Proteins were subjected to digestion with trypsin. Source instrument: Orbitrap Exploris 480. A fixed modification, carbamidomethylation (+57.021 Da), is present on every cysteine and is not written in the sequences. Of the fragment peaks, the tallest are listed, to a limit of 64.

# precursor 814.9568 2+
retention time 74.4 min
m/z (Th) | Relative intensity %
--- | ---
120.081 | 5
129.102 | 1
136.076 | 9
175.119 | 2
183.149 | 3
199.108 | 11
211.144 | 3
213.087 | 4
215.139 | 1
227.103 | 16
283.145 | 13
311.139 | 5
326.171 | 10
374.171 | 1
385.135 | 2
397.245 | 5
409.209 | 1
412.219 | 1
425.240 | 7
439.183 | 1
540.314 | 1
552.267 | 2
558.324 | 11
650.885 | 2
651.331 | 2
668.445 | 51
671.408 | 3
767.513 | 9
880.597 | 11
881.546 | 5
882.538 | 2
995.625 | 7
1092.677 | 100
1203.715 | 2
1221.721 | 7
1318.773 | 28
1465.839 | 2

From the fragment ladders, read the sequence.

The precursor m/z of 814.9568 at charge 2+ translates to a neutral mass of 1627.899 Da.

Reading the y ions from the C-terminus, with water plus a proton (19.018) as the start:
y1 175.119: +156.101 = R
y? 668.445: +493.326 = a gap, left open
y? 767.513: +99.068 = V
y? 880.597: +113.084 = L/I
y? 995.625: +115.028 = D
y? 1092.677: +97.052 = P
y? 1221.721: +129.044 = E
y? 1318.773: +97.052 = P
y? 1465.839: +147.066 = F
The gap from the last y ion to the whole peptide (MH+) is 163.07, which corresponds to Y

Putting the steps together: YFPEPDLV{493.326}R. This is not a full sequence. Leu and Ile weigh the same, so both are written L.

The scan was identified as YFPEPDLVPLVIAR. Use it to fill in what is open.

PLVIA accounts for the 493.326 gap (calc. 493.326).
Its calculated mass is 1627.897 Da, and the precursor gives 1627.899.

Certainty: 99%
Annotation: 175.12 is y1; 668.45 is y6; 767.51 is y7; 880.60 is y8; 995.63 is y9; 1092.68 is y10; 1221.72 is y11; 1318.77 is y12; 1465.84 is y13; 311.14 is b2; 1203.72 is y11-H2O; 650.89 is y12-H2O 2+; 283.15 is a2; 183.15 is internal PL-CO; 199.11 is internal PE-CO; 211.14 is internal PL; 213.09 is internal PD; 227.10 is internal PE; 326.17 is internal PDL; 374.17 is internal FPE; 425.24 is internal PDLV; 439.18 is internal PEPD; 552.27 is internal PEPDL; 651.33 is internal PEPDLV; 120.08 is immonium F; 136.08 is immonium Y